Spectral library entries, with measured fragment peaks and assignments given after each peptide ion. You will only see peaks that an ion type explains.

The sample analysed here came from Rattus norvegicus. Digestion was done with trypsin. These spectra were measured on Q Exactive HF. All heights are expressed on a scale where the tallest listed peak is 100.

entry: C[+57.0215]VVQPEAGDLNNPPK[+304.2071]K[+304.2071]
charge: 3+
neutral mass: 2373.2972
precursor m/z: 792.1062
# mass;INTENSITY %;Annotation
1998.120;15;y13-H2O
1888.077;42;y12
1870.052;8;y12-H2O
1791.024;4;y11
1773.003;2;y11-H2O
1661.982;9;y10
1644.956;3;y10-NH3
1590.945;9;y9
1573.918;2;y9-NH3
1533.924;3;y8
1418.897;9;y7
1305.812;10;y6
1191.770;15;y5
1174.744;2;y5-NH3
1077.727;100;y4
1059.715;3;y4-H2O
980.674;18;y3
883.622;2;y2
627.415;2;internal PPK[+304.2071]
583.272;2;internal PEAGDL
487.233;4;b4
470.188;6;internal PEAGD
451.320;6;y1
359.175;20;b3
341.165;2;b3-H2O
331.180;5;a3
305.214;2;intact tag
298.140;3;internal PEA
260.106;50;b2
232.111;56;a2
228.134;4;internal VQ
227.103;4;internal PE
P(correct): 0.99

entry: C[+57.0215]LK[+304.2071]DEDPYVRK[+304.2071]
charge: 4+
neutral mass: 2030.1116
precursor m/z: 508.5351
# mass;INTENSITY %;Annotation
1871.088;3;y10
1758.003;13;y9
1325.702;24;y8
1210.674;9;y7
1192.663;3;y7-H2O
1081.632;8;y6
966.605;100;y5
949.579;7;y5-NH3
869.553;2;y4
852.524;2;y4-NH3
821.449;3;b4
792.403;18;internal K[+304.2071]DED
706.424;8;b3
689.463;3;y3-NH3
677.380;2;internal K[+304.2071]DE
661.422;2;internal LK[+304.2071]D
590.394;3;y2-NH3
548.337;8;internal K[+304.2071]D
516.293;2;internal PYVR
451.320;6;y1
305.214;23;intact tag
304.212;2;y2^2
274.122;4;b2
261.123;2;internal PY
246.127;62;a2
233.128;2;internal PY-CO
136.076;2;immonium Y
P(correct): 0.99